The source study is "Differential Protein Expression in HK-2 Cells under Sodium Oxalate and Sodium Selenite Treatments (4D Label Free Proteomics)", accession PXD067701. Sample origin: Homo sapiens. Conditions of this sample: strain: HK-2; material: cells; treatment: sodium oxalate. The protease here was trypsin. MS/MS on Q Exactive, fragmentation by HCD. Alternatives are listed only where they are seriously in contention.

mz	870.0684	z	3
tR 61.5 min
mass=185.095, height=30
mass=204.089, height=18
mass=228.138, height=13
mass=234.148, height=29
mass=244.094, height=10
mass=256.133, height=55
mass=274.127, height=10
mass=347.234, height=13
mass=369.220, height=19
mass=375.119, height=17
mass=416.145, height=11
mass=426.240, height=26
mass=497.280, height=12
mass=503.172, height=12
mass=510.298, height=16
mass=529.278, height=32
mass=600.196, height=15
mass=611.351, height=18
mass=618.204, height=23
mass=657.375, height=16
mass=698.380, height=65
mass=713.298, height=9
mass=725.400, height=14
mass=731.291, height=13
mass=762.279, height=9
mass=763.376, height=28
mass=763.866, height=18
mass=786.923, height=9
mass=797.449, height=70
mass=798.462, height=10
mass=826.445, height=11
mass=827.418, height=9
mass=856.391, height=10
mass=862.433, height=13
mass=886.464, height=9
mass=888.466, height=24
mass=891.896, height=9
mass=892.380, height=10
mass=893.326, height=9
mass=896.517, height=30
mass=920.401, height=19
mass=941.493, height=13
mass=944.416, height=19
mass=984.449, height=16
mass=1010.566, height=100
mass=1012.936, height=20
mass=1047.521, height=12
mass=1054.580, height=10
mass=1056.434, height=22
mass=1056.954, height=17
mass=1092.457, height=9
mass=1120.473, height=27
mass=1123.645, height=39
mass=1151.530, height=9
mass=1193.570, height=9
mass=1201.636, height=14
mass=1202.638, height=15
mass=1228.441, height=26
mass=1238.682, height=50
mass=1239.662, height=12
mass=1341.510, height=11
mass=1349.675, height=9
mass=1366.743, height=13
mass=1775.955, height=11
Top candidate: (+42.01)-AAALGASGGAGAGDDDFDQFDKPGAER (probable)
Modifications: acetylation on the N-terminus
Error: +13.8 ppm
Matched intensity: 26%
Backbone bonds with an ion: 12 of 26
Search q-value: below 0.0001
Protein: RNA-binding protein 33 (RBM33, Q96EV2)
Protein positions: 2-28
Protein's organism: Homo sapiens
Measured neutral mass: 2607.183 Da
Order not shown by the fragments: A1-A2, G9-A10, A12-D18, Q19-D21, P23-R27
Peak labels:
m/z 185.095: b2+
m/z 228.138: a3+
m/z 244.094: internal-AGD
m/z 256.133: b3+
m/z 369.220: b4+
m/z 426.240: b5+
m/z 497.280: b6+
m/z 529.278: y5+
m/z 657.375: y6+
m/z 891.896: y16++
m/z 920.401: y17++
m/z 984.449: y19++
m/z 1012.936: y20++
m/z 1047.521: y9+
m/z 1056.434: y21++
m/z 1120.473: y23++